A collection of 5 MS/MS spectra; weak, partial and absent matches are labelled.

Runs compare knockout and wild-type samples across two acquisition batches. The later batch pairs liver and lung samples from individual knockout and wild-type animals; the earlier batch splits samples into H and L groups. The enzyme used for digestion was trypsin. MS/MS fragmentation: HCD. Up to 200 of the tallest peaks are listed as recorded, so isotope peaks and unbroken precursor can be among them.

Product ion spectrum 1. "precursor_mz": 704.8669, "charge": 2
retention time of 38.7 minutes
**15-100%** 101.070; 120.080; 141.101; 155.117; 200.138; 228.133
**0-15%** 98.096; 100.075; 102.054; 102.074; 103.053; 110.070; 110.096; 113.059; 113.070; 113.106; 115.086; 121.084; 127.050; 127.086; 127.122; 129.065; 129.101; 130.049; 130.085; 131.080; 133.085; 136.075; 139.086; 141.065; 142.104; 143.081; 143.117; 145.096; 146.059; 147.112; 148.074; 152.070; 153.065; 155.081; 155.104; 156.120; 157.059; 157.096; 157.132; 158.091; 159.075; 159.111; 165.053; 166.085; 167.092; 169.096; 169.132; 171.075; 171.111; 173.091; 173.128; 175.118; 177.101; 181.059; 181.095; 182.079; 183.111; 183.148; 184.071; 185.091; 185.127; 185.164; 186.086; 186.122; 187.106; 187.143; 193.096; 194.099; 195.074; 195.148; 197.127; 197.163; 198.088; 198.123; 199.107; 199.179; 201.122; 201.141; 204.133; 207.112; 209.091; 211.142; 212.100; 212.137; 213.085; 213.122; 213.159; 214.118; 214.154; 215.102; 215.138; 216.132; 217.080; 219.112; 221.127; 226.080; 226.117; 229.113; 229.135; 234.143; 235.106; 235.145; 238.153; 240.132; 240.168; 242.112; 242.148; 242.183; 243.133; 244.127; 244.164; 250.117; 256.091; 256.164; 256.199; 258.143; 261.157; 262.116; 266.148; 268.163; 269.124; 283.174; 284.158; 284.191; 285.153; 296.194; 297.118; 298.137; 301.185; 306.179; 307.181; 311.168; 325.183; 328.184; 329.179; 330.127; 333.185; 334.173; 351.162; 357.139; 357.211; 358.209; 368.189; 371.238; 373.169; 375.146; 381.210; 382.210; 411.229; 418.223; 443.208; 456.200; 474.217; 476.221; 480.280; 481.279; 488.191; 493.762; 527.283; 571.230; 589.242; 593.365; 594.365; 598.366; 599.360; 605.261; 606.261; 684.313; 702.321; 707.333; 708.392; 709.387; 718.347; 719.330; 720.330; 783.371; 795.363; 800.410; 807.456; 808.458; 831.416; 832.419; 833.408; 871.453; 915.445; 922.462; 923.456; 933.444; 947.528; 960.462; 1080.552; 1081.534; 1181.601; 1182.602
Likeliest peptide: [+57.0215]-AVTGTDVDIVFSK [moderate]
Assignments: 101.070 a1+, 102.074 a1+ 13C, 120.080 Imm-F, 121.084 Imm-F 13C, 129.065 b1+, 129.101 y1-H2O+, 130.085 y1-NH3+, 131.080 int TG-CO, 141.065 int TG-H2O, 147.112 y1+, 159.075 int TG, 173.128 int VT-CO, 183.111 int VT-H2O, 185.164 int IV-CO, 187.106 int DV-CO, 200.138 a2+, 201.122 int VT, 201.141 a2+ 13C, 207.112 int FS-CO, 213.159 int IV, 215.102 int DV, 216.132 y2-H2O+, 217.080 int TD, 228.133 b2+, 229.135 b2+ 13C, 234.143 y2+, 235.106 int FS, 235.145 y2+ 13C, 240.132 int VTG-H2O, 258.143 int VTG, 301.185 a3+, 311.168 b3-H2O+, 328.184 int VDI, 329.179 b3+, 330.127 int DVD, 334.173 int VFS, 368.189 b4-H2O+, 373.169 int GTDV, 375.146 int TGTD, 381.210 y3+, 382.210 y3+ 13C, 443.208 int DVDI, 480.280 y4+, 481.279 y4+ 13C, 593.365 y5+, 594.365 y5+ 13C, 708.392 y6+, 807.456 y7+, 808.458 y7+ 13C, 1080.552 y10+, 1181.601 y11+, 1182.602 y11+ 13C

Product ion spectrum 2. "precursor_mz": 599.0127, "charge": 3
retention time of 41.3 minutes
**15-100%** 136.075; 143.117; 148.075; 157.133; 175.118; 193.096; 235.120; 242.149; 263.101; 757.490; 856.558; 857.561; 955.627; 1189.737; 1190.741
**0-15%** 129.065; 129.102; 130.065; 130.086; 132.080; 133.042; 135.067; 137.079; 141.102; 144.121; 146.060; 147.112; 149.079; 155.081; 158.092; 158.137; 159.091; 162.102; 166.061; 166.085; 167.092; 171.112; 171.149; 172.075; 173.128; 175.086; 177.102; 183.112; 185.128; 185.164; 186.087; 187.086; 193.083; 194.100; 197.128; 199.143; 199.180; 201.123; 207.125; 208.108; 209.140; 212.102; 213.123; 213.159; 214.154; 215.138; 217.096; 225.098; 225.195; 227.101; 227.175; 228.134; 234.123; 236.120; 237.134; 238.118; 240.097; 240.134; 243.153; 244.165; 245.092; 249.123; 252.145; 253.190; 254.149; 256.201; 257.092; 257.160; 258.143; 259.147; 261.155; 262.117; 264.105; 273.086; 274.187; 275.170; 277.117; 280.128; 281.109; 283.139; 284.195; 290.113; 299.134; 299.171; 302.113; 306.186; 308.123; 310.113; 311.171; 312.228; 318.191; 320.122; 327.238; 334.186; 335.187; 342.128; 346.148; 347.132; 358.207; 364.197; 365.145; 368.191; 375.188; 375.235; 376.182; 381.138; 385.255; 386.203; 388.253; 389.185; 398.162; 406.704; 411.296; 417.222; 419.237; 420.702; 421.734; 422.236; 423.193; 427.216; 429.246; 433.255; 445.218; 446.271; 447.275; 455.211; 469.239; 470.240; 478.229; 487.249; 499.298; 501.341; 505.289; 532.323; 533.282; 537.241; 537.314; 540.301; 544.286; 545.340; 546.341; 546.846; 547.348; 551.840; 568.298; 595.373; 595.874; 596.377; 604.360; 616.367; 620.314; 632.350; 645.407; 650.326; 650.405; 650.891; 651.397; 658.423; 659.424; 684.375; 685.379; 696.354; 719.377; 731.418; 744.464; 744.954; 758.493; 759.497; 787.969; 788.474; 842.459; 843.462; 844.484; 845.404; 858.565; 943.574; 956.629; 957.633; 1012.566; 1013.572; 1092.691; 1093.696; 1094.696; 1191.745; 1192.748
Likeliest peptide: [+57.0215]-YSGLQPHVVVLVATVR [moderate]
Assignments: 136.075 Imm-Y, 137.079 Imm-Y 13C, 143.117 int GL-CO, 144.121 int GL-CO 13C, 158.092 y1-NH3+, 171.112 int GL, 171.149 int VV-CO, 173.128 int TV-CO, 175.118 y1+, 183.112 int TV-H2O, 185.164 int VL-CO, 193.096 a1+, 194.100 a1+ 13C, 199.143 int VV, 201.123 int TV, 207.125 int PH-CO, 209.140 int HV-CO, 213.159 int VL, 214.154 int LQ-CO, 235.120 int PH, 237.134 int HV, 240.134 int SGL-H2O, 242.149 int LQ, 243.153 int LQ 13C, 257.160 y2-NH3+, 258.143 int SGL, 259.147 int SGL 13C, 274.187 y2+, 280.128 a2+, 284.195 int LVA, 290.113 b2-H2O+, 299.171 int GLQ, 308.123 b2+, 312.228 int VVL, 334.186 int PHV, 335.187 int PHV 13C, 347.132 b3-H2O+, 358.207 y3-NH3+, 365.145 b3+, 375.235 y3+, 386.203 int SGLQ, 411.296 int VVVL, 420.702 b7++, 429.246 y4-NH3+, 433.255 int PHVV, 446.271 y4+, 447.275 y4+ 13C, 478.229 b4+, 532.323 int PHVVV, 545.340 y5+, 546.341 y5+ 13C, 546.846 y10++, 547.348 y10++ 13C, 595.373 y11++, 595.874 y11++ 13C, 596.377 y11++ 13C2, 645.407 int PHVVVL, 650.891 y12-NH3++, 651.397 y12-NH3++ 13C, 658.423 y6+, 659.424 y6+ 13C, 757.490 y7+, 758.493 y7+ 13C, 759.497 y7+ 13C2, 787.969 y15++, 788.474 y15++ 13C, 856.558 y8+, 857.561 y8+ 13C, 858.565 y8+ 13C2, 955.627 y9+, 956.629 y9+ 13C, 957.633 y9+ 13C2, 1092.691 y10+, 1093.696 y10+ 13C, 1094.696 y10+ 13C2, 1189.737 y11+, 1190.741 y11+ 13C, 1191.745 y11+ 13C2, 1192.748 y11+ 13C3

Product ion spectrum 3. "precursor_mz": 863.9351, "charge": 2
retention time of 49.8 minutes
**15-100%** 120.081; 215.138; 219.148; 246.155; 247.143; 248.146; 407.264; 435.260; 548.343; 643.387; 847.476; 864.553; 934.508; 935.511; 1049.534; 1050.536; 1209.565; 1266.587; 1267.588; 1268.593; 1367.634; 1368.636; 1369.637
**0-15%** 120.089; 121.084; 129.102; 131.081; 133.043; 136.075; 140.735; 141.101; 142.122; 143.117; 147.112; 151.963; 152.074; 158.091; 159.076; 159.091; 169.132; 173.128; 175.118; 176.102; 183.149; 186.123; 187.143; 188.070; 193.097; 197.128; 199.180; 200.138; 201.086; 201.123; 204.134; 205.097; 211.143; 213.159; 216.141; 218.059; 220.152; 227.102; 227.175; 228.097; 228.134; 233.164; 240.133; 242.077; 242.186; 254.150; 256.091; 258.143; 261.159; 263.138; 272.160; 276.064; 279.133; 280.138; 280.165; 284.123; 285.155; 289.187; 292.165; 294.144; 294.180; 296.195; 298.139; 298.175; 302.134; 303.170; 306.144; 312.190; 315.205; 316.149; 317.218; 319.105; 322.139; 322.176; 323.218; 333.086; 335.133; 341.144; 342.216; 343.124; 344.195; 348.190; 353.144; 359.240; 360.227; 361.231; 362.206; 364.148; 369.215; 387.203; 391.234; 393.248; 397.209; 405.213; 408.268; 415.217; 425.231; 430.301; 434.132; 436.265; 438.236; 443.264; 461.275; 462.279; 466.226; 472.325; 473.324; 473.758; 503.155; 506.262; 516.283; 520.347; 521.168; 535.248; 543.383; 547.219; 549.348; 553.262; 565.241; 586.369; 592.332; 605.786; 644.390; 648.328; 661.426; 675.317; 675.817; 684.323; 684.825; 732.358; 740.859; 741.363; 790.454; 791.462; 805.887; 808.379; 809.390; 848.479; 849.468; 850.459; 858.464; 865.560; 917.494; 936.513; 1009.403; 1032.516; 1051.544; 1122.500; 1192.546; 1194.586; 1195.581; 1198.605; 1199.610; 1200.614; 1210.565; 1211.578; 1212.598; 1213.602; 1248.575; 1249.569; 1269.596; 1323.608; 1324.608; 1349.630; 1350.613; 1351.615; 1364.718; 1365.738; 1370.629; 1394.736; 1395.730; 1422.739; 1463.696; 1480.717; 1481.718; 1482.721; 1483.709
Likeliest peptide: VFITGC[+57.0215]DSGFGNLLAR [very strong]
Assignments: 120.081 Imm-F, 121.084 Imm-F 13C, 131.081 int TG-CO, 133.043 Imm-C(cam), 158.091 y1-NH3+, 159.076 int TG, 175.118 y1+, 187.143 int IT-CO, 197.128 int IT-H2O, 199.180 int LL-CO, 200.138 int NL-CO, 205.097 int GF, 215.138 int IT, 216.141 int IT 13C, 218.059 int GC[+57.0215], 219.148 a2+, 220.152 a2+ 13C, 227.175 int LL, 228.134 int NL, 233.164 int FI-CO, 246.155 y2+, 247.143 b2+, 248.146 b2+ 13C, 254.150 int ITG-H2O, 261.159 int FI, 272.160 int ITG, 276.064 int C[+57.0215]D, 285.155 int GNL, 319.105 int TGC[+57.0215], 333.086 int GC[+57.0215]D, 342.216 b3-H2O+, 344.195 int FIT-H2O, 359.240 y3+, 360.227 b3+, 361.231 b3+ 13C, 362.206 int FIT, 434.132 int TGC[+57.0215]D, 443.264 b4-H2O+, 461.275 b4+, 462.279 b4+ 13C, 472.325 y4+, 473.324 y4+ 13C, 586.369 y5+, 643.387 y6+, 644.390 y6+ 13C, 675.317 y13-H2O++, 675.817 y13-H2O++ 13C, 684.323 y13++, 684.825 y13++ 13C, 740.859 y14++, 741.363 y14++ 13C, 790.454 y7+, 791.462 y7+ 13C, 805.887 y15-NH3++, 847.476 y8+, 848.479 y8+ 13C, 934.508 y9+, 935.511 y9+ 13C, 936.513 y9+ 13C2, 1032.516 y10-NH3+, 1049.534 y10+, 1050.536 y10+ 13C, 1051.544 y10+ 13C2, 1192.546 y11-NH3+, 1209.565 y11+, 1210.565 y11+ 13C, 1211.578 y11+ 13C2, 1248.575 y12-H2O+, 1249.569 y12-NH3+, 1266.587 y12+, 1267.588 y12+ 13C, 1268.593 y12+ 13C2, 1269.596 y12+ 13C3, 1349.630 y13-H2O+, 1350.613 b13-H2O+, 1351.615 b13-H2O+ 13C, 1367.634 y13+, 1368.636 y13+ 13C, 1369.637 y13+ 13C2, 1370.629 y13+ 13C3, 1463.696 b14-H2O+, 1480.717 y14+, 1481.718 b14+, 1482.721 b14+ 13C

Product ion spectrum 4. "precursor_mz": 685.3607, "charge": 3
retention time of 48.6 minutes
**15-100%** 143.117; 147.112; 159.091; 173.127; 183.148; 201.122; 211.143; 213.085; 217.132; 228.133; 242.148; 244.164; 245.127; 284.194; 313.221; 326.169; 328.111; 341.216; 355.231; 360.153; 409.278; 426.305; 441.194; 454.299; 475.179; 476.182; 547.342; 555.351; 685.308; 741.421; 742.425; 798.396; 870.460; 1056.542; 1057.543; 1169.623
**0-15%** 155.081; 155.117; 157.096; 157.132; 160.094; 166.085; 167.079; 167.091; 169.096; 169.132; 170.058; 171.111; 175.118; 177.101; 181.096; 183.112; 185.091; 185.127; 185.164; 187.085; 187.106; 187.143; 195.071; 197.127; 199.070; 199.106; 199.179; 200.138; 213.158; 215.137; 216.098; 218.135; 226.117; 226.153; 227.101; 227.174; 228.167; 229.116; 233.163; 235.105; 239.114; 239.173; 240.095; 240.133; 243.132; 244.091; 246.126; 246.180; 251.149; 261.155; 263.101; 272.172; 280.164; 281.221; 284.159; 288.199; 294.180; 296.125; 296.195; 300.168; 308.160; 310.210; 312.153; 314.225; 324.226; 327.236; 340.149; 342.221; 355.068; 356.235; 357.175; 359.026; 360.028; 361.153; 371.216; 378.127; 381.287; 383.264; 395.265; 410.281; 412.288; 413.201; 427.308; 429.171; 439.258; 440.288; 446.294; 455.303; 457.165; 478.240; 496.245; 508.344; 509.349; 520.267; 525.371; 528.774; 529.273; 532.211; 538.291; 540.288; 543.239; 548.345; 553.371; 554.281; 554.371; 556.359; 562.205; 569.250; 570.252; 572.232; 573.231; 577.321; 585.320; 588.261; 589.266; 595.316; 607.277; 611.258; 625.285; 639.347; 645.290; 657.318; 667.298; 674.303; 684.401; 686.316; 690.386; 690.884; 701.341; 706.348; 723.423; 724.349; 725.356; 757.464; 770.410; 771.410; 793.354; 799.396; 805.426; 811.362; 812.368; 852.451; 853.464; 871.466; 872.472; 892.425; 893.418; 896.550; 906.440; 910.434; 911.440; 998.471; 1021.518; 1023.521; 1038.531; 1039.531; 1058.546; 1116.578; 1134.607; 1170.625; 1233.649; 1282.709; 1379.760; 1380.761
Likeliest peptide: ISPFDDPLIWEGHTSLVK [very strong]
Assignments: 147.112 y1+, 159.091 Imm-W, 160.094 Imm-W 13C, 173.127 a2+, 183.112 b2-H2O+, 201.122 b2+, 215.137 y4-NH3++, 228.167 y2-H2O+, 246.180 y2+, 280.164 b3-H2O+, 324.226 int PLI, 326.169 int DPL, 328.111 int DDP, 360.153 int PFD, 361.153 int PFD 13C, 371.216 y7++, 378.127 int FDD, 441.194 int DDPL, 446.294 y4+, 475.179 int PFDD, 476.182 int PFDD 13C, 528.774 y9++, 529.273 y9++ 13C, 547.342 y5+, 548.345 y5+ 13C, 572.232 int PFDDP, 573.231 int PFDDP 13C, 585.320 y10++, 639.347 int PLIWE, 690.386 y12++, 690.884 y12++ 13C, 741.421 y7+, 742.425 y7+ 13C, 852.451 y8-H2O+, 870.460 y8+, 871.466 y8+ 13C, 872.472 y8+ 13C2, 1038.531 y9-H2O+, 1039.531 y9-H2O+ 13C, 1056.542 y9+, 1057.543 y9+ 13C, 1058.546 y9+ 13C2, 1169.623 y10+, 1170.625 y10+ 13C, 1282.709 y11+, 1379.760 y12+, 1380.761 y12+ 13C

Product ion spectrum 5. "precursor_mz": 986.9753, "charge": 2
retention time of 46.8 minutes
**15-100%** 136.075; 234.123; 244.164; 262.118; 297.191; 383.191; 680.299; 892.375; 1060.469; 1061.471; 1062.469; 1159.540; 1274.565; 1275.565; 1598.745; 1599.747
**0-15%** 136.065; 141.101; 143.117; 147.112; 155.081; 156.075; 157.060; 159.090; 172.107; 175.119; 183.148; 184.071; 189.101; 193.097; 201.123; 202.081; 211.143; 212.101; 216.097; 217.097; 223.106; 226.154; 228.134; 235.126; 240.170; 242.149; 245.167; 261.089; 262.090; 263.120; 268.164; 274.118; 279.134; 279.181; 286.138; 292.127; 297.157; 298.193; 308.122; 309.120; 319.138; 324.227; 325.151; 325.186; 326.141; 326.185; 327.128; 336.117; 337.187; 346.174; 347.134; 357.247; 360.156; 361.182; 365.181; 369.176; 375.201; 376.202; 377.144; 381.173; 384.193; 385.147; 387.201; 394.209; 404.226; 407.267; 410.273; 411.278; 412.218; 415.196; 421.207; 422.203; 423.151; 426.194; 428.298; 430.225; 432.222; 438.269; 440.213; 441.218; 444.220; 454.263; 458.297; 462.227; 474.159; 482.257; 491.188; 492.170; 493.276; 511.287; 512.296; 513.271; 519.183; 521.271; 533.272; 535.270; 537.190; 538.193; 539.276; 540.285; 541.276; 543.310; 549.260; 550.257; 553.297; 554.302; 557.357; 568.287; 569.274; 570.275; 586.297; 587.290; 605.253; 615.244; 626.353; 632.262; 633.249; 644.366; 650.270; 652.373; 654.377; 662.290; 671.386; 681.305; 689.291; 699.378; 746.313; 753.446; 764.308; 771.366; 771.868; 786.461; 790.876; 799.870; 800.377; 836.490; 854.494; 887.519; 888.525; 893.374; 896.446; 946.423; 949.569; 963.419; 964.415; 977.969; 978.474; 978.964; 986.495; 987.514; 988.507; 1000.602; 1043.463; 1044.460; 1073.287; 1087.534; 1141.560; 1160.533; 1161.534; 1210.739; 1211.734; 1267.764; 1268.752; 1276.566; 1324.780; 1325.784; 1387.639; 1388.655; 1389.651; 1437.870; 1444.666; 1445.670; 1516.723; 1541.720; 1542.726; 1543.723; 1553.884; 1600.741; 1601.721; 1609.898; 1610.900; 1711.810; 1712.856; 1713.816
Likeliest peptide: [+57.0215]-GFIGPGIDVPAPDMSTGER [moderate]
Assignments: 155.081 int GP, 175.119 y1+, 212.101 int GPG, 234.123 a2+, 235.126 a2+ 13C, 262.118 b2+, 263.120 b2+ 13C, 268.164 int IGP, 286.138 int GID, 325.186 int IGPG, 361.182 y3+, 375.201 b3+, 376.202 b3+ 13C, 381.173 int PAPD, 383.191 int PGID, 384.193 int PGID 13C, 404.226 a4+, 432.222 b4+, 444.220 y4-H2O+, 462.227 y4+, 482.257 int PGIDV, 549.260 y5+, 568.287 b6-H2O+, 586.297 b6+, 662.290 y6-H2O+, 671.386 a7+, 680.299 y6+, 681.305 y6+ 13C, 699.378 b7+, 771.366 y15++, 771.868 y15++ 13C, 790.876 y16-H2O++, 799.870 y16++, 800.377 y16++ 13C, 892.375 y8+, 893.374 y8+ 13C, 963.419 y9+, 964.415 y9+ 13C, 977.969 precursor-H2O++, 978.474 precursor-H2O++ 13C, 1060.469 y10+, 1061.471 y10+ 13C, 1062.469 y10+ 13C2, 1159.540 y11+, 1160.533 y11+ 13C, 1161.534 y11+ 13C2, 1274.565 y12+, 1275.565 y12+ 13C, 1276.566 y12+ 13C2, 1387.639 y13+, 1444.666 y14+, 1445.670 y14+ 13C, 1541.720 y15+, 1542.726 y15+ 13C, 1543.723 y15+ 13C2, 1598.745 y16+, 1599.747 y16+ 13C, 1600.741 y16+ 13C2, 1711.810 y17+